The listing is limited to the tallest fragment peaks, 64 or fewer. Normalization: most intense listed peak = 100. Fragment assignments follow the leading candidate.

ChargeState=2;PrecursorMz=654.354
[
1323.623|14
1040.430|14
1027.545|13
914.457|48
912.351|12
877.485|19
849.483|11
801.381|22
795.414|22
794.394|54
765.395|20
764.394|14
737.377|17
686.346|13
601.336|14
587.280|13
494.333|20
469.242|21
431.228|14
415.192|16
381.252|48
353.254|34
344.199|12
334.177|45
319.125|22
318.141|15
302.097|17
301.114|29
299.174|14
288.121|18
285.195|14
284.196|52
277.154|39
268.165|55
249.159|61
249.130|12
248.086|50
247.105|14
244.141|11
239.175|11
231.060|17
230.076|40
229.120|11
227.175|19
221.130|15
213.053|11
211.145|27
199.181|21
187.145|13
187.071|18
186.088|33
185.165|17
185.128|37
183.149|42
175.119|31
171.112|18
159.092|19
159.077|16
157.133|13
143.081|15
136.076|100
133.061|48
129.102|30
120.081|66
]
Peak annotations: 133.061 = y1, 136.076 = imm(Y), 230.076 = y2-NH3, 247.105 = y2, 249.159 = a2, 268.165 = internal PIG, 277.154 = b2, 284.196 = internal IGI, 299.174 = internal IAN, 301.114 = y3-NH3, 318.141 = y3, 334.177 = b3, 381.252 = internal PIGI, 431.228 = y4, 494.333 = internal PIGII, 601.336 = y6, 764.394 = b7, 877.485 = b8
Top candidate: LYGYPIGIIANN
Confidence in the match: 0.99
Alternatives: none
PTMs: none; Elemental formula: C62H94N14O17; Calculated mass: 1306.6921 Da; Matched intensity: 39%; Bond coverage: 8 of 11; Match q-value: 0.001; From protein: Propionyl CoA carboxylase beta subunit (lpg1827, Q5ZUH1); Peptide ends: one end was not made by the enzyme; Order taken from the database: L1-Y2, Y4-I6

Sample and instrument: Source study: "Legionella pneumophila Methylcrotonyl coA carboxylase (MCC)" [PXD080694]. The study's record names Legionella pneumophila subsp. pneumophila and Legionella pneumophila subsp. pneumophila str. Philadelphia 1. Endogenous methylcrotonyl-CoA carboxylase from Legionella pneumophila was purified by affinity chromatography and resolved by SDS-PAGE. Excised gel bands were analysed by mass spectrometry to confirm the protein components identified in the cryo-EM structure. The sample: strain: Philadelphia 1 (ATCC 33152); extract: StrepXT affinity purification, SDS-PAGE gel band. Proteins were digested with trypsin. Instrument of acquisition: Orbitrap Exploris 240.